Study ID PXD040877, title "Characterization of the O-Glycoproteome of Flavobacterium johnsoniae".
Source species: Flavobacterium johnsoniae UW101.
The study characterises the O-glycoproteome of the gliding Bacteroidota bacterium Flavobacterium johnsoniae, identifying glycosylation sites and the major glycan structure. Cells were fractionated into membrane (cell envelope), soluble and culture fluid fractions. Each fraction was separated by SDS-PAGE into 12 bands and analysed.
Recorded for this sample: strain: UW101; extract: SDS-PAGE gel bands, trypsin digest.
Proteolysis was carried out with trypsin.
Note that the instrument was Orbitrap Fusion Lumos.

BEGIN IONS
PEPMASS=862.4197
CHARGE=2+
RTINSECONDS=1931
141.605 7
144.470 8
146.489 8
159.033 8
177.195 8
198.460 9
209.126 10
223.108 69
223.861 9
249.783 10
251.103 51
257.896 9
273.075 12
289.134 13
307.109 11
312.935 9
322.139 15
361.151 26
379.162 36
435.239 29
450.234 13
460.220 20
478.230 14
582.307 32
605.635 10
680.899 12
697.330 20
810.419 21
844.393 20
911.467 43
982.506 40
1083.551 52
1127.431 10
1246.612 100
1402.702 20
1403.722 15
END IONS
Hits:
- SYAGVYTATIDFC[Carbamidomethyl]KK, 99%
Elemental formula: C78H118N18O24S
Calculated mass: 1722.8287 Da
Intensity explained: 77%
Species: Flavobacterium johnsoniae
Fragment annotation: y3 = 435.239 | y4 = 582.307 | y5 = 697.330 | y6 = 810.419 | y7 = 911.467 | y8 = 982.506 | y9 = 1083.551 | y10 = 1246.612 | y12 = 1402.702 | b2 = 251.103 | b3 = 322.139 | b4 = 379.162 | b5 = 478.230 | b4-H2O = 361.151 | b5-H2O = 460.220 | a2 = 223.108 | a5 = 450.234 | internal C[Carbamidomethyl]K = 289.134